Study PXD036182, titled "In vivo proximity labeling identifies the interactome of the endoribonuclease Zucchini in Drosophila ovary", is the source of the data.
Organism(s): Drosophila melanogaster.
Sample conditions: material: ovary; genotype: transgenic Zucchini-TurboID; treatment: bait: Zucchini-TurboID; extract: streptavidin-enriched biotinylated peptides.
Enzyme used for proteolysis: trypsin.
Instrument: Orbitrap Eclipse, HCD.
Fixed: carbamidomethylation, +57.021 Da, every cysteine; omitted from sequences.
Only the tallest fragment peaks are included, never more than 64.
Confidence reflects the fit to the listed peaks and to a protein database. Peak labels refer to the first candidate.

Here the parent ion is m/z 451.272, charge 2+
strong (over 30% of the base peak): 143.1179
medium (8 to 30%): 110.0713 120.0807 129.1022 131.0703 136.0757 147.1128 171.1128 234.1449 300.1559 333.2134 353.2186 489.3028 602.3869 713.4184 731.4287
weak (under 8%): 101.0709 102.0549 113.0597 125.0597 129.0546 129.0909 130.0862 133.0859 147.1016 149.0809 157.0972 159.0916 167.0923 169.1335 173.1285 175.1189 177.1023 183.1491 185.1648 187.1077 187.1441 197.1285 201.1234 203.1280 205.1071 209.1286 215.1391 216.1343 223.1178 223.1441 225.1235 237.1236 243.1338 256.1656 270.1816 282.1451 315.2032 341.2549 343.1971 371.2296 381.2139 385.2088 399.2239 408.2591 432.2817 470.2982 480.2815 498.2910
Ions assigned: 147.1128 [y1 +K] | 234.1449 [y2 +S] | 333.2134 [y3 +V] | 432.2817 [y4 +V] | 489.3028 [y5 +G] | 602.3869 [y6 +I] | 731.4287 [y7 +E] | 171.1128 [b2 +GI] | 300.1559 [b3 +E] | 129.1022 [y1-H2O] | 130.0862 [y1-NH3] | 216.1343 [y2-H2O] | 315.2032 [y3-H2O] | 713.4184 [y7-H2O] | 282.1451 [b3-H2O] | 143.1179 [a2] | 157.0972 [internal-GV] | 187.1077 [internal-VS] | 215.1391 [internal-IE-CO] | 225.1235 [internal-IE-H2O] | 243.1338 [internal-IE] | 256.1656 [internal-GVV] | 270.1816 [internal-IGV] | 343.1971 [internal-GVVS] | 399.2239 [internal-EIGV] | 102.0549 [E immonium]
Proposed peptide: GIEIGVVSK
Probability correct: 99%
PTMs: none | Chemical formula: C40H72N10O13 | Theoretical neutral mass: 900.5280 Da | Bond coverage: 7 of 8 | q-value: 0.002 | Source protein: Proteasome subunit alpha type-6 (Prosalpha1, Q9XZJ4) | Residues: 212-220 | Species: Drosophila melanogaster | Precursor neutral mass: 900.529 Da | Order not fixed by the main ion series: G1-I2